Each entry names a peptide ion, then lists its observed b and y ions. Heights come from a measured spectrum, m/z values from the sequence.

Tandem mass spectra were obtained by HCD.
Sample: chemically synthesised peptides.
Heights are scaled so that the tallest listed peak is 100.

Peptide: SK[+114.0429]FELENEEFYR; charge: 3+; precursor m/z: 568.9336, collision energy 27
175.1190 23 y1
330.1772 22 b2
338.1823 37 y2
424.7111 4 b6(2+)
429.1931 8 y6(2+)
477.2456 12 b3
481.7325 8 b7(2+)
485.2507 87 y3
546.2538 10 b8(2+)
606.2882 44 b4
614.2933 100 y4
719.3723 53 b5
743.3359 47 y5
848.4149 39 b6
857.3788 68 y6
962.4578 11 b7
986.4214 7 y7
1099.5055 6 y8

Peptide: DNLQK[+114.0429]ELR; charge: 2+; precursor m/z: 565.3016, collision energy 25
175.1190 38 y1
230.0771 93 b2
288.2030 35 y2
343.1612 38 b3
417.2456 41 y3
450.7667 65 y6(2+)
471.2198 15 b4
507.7882 43 y7(2+)
659.3835 96 y4
713.3577 12 b5
787.4421 100 y5
842.4003 15 b6
900.5261 55 y6
955.4843 13 b7

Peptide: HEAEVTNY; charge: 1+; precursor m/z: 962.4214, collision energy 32
267.1088 100 b2
296.1241 4 y2
338.1459 36 b3
397.1718 6 y3
467.1885 98 b4
566.2569 61 b5
667.3046 17 b6
781.3475 12 b7

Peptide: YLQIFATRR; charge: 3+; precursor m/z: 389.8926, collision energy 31
175.1190 38 y1
252.1561 5 y4(2+)
277.1547 7 b2
325.6903 22 y5(2+)
382.2323 34 y6(2+)
432.2677 4 y3
446.2616 100 y7(2+)
502.8036 79 y8(2+)
503.3049 51 y4
650.3733 23 y5
736.4028 1 b6
763.4573 6 y6

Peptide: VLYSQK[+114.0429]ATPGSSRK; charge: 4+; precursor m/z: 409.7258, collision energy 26
213.1598 18 b2
239.1426 1 y4(2+)
316.1797 80 y6(2+)
349.1965 2 y9(3+)
366.7036 8 y7(2+)
376.2231 2 b3
390.2459 2 y3
402.2221 6 y8(2+)
420.8933 5 y11(3+)
475.2478 31 y12(3+)
477.2780 5 y4
512.9425 8 y13(3+)
523.2911 10 y9(2+)
534.2994 18 y5
587.3204 8 y10(2+)
630.8364 42 y11(2+)
631.3522 100 y6
712.3680 11 y12(2+)
732.3999 7 y7
803.4370 3 y8

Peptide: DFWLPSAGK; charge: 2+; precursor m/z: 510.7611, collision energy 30
204.1343 4 y2
263.1026 13 b2
275.1714 6 y3
362.2034 7 y4
379.7134 2 y7(2+)
449.1819 15 b3
459.2562 100 y5
562.2660 1 b4
572.3402 39 y6
758.4196 41 y7

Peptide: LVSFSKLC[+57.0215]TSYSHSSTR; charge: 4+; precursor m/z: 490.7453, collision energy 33
175.1190 18 y1
213.1598 49 b2
276.1666 5 y2
294.1484 30 y5(2+)
337.6645 22 y6(2+)
363.1987 31 y3
419.1961 9 y7(2+)
450.2307 100 y4
462.7121 18 y8(2+)
476.2296 13 y12(3+)
505.2403 43 y13(3+)
513.2360 21 y9(2+)
554.2631 21 y14(3+)
583.2738 78 y15(3+)
587.2896 72 y5
593.2513 56 y10(2+)
616.2966 9 y16(3+)
649.7933 67 y11(2+)
674.3217 76 y6
713.8408 40 y12(2+)
757.3568 62 y13(2+)
830.8911 3 y14(2+)
837.3849 40 y7
874.4070 9 y15(2+)
893.4274 5 b16(2+)
924.4170 44 y8
1025.4647 43 y9
1185.4954 30 y10
1298.5793 13 y11